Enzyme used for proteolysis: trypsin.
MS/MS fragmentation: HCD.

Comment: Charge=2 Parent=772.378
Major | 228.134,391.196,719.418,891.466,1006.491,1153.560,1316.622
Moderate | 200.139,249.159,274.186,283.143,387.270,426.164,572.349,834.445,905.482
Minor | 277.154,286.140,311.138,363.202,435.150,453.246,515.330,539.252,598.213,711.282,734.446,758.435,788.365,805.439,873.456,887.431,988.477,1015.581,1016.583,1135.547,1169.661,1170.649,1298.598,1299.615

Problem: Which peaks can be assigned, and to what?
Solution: y2 = 274.186, y3 = 387.270, y4 = 515.330, y5 = 572.349, y6 = 719.418, y7 = 834.445, y8 = 891.466, y9 = 1006.491, y10 = 1153.560, y11 = 1316.622, b2 = 228.134, b3 = 391.196, y8-H2O = 873.456, y9-H2O = 988.477, y10-H2O = 1135.547, a2 = 200.139, a3 = 363.202, int(IY-CO) = 249.159, int(IY) = 277.154, int(YF-CO) = 283.143, int(YF) = 311.138, int(YFD) = 426.164, int(FDGD) = 435.150, int(IYFD) = 539.252

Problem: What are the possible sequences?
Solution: [Carbamyl]-AIYFDGDFGQIVR
Estimated confidence: 99%

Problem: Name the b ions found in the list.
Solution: b2 and b3.

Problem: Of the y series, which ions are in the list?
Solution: y2, y3, y4, y5, y6, y7, y8, y9, y10 and y11.

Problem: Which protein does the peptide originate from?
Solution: Elongation factor G, mitochondrial (GFM1, Q96RP9), residues 222 to 234.

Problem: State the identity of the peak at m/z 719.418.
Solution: For m/z 719.418, the assignment is y6: the last 6 residues (FGQIVR), charge 1+.